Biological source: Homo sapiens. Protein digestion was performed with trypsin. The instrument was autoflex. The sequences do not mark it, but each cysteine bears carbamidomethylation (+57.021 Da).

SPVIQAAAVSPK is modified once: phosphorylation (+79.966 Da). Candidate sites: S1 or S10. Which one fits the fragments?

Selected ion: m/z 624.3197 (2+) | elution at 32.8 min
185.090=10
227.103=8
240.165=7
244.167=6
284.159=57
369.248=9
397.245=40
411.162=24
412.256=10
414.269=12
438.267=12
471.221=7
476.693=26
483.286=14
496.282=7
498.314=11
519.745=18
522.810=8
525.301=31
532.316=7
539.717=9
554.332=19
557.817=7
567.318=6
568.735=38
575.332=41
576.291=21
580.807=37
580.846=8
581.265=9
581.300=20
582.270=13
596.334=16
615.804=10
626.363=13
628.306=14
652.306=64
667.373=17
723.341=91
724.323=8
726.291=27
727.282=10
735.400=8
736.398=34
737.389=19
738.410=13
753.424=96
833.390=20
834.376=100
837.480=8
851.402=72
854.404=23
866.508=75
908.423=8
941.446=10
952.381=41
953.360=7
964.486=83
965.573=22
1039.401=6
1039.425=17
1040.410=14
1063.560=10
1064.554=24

With the modification at S10, the peptide reads SPVIQAAAVS(ph)PK. When tested against y(7)+ at 723.341, y(8)+ at 851.402 and y(9)+ at 964.486, the placement at S10 holds and the placement at S1 does not.

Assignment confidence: almost certain, 99%
Labelled peaks: y(2)+ = 244.167, y(3)+ = 411.162, y(5)+ = 581.265, y(6)+ = 652.306, y(7)+ = 723.341, y(8)+ = 851.402, y(9)+ = 964.486, y(10)+ = 1063.560, y(11)++ = 580.807, b(2)+ = 185.090, b(3)+ = 284.159, b(4)+ = 397.245, b(5)+ = 525.301, b(6)+ = 596.334, b(7)+ = 667.373, b(8)+ = 738.410, b(9)+ = 837.480, y(4)-H3PO4+ = 412.256, y(5)-H3PO4+ = 483.286, y(6)-H3PO4+ = 554.332, y(8)-H3PO4+ = 753.424, y(8)-H2O+ = 833.390, y(8)-NH3+ = 834.376, y(9)-H3PO4+ = 866.508, y(10)-H3PO4+ = 965.573, a(4)+ = 369.248, precursor-H3PO4++ = 575.332, precursor-NH3++ = 615.804, PVIQ internal = 438.267